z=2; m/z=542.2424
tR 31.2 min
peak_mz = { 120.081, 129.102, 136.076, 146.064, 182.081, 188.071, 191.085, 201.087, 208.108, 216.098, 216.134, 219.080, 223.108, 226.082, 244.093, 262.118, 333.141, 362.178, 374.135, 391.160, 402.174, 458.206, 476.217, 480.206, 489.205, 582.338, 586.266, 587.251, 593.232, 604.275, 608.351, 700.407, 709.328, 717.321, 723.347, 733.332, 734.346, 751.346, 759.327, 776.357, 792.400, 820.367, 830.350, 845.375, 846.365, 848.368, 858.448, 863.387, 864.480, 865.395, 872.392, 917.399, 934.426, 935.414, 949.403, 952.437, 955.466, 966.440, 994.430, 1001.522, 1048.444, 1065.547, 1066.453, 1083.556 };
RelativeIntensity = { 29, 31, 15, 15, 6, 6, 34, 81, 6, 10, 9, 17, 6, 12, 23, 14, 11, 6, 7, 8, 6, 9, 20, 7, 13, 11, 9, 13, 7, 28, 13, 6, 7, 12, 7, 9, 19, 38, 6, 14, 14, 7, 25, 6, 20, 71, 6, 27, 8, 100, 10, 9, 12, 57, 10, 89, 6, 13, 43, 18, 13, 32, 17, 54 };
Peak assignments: 865.395 = b7, 952.437 = y8, 201.087 = y2-H2O, 848.368 = b7-NH3, 935.414 = y8-NH3, 994.430 = b8, 751.346 = b6, 191.085 = a2, 120.081 = Imm-F, 604.275 = b5, 244.093 = NE internal, 476.217 = b4, 219.080 = b2, 262.118 = FN internal, 966.440 = a8, 587.251 = b5-NH3, 489.205 = b8-NH3²⁺, 934.426 = y8-H2O, 226.082 = NE-H2O internal, 333.141 = y3, 216.098 = NE-CO internal, 216.134 = SK internal, 458.206 = b4-H2O, 586.266 = b5-H2O, 733.332 = b6-H2O, 391.160 = FNE internal, 480.206 = y4, 723.347 = a6
Plausible peptides:
* MSKEQFNEA (99%)
Calculated mass: 1082.4703 Da; Mass error: -0.0 ppm; Matched intensity: 62%; Bond coverage: 7 of 8; Taxon: Homo sapiens

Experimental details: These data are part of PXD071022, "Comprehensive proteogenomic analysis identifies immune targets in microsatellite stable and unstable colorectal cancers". Taxonomy: Homo sapiens. The sample: material: primary tumor tissue (colon); clinical group: colorectal adenocarcinoma; extract: HLA class I peptides (W6/32 immunoprecipitation). No protease was used to prepare these peptides. Tandem mass spectra were obtained on Orbitrap Ascend.